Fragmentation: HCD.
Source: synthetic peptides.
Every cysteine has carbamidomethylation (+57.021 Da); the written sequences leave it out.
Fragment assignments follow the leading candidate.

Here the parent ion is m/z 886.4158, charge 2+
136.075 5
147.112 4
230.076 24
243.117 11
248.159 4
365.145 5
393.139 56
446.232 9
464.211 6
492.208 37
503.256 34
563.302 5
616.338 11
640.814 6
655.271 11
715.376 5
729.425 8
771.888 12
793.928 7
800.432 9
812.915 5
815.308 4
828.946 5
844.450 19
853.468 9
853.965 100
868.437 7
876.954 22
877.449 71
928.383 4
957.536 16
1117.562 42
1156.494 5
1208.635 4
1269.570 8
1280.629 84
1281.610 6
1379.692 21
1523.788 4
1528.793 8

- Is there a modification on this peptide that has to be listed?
  None to report.

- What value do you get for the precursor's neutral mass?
  1770.817 Da; that is (m/z − 1.00728) times 2.

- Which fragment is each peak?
  147.112 = y1 +K | 446.232 = y4 +GNQ | 503.256 = y5 +G | 616.338 = y6 +L | 729.425 = y7 +L | 844.450 = y8 +D | 957.536 = y9 +L | 1117.562 = y10 +C | 1280.629 = y11 +Y | 640.814 = y11++ | 1379.692 = y12 +V | 771.888 = y13++ +Y | 230.076 = b2 +DN | 393.139 = b3 +Y | 492.208 = b4 +V | 655.271 = b5 +Y | 815.308 = b6 +C | 928.383 = b7 +L | 1156.494 = b9 +DL | 1269.570 = b10 +L | 365.145 = a3 | 464.211 = a4 | 136.075 = imm. Y

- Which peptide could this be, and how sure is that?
  DNYVYCLDLLGGNQK [confident]